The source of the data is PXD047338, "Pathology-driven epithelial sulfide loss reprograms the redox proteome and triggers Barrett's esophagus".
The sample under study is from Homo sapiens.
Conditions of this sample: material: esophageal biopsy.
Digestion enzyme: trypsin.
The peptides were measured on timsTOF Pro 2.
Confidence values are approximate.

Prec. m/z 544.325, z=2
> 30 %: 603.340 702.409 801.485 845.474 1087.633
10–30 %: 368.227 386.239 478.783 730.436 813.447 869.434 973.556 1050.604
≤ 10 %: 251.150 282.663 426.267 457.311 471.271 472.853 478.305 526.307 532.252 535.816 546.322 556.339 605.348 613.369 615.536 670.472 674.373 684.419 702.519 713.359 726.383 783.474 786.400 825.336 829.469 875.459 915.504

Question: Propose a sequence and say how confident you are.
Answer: {"GTKVVGAQSLK": "near certain"}

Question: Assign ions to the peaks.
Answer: b4-H2O at 368.23 | b4 at 386.24 | b10++ at 471.27 | parent-NH3++ at 535.82 | y5 at 546.32 | y6 at 603.34 | b7 at 613.37 | y7 at 702.41 | y8-H2O at 783.47 | y8 at 801.49

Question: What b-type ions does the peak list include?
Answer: b4, b7 and b10.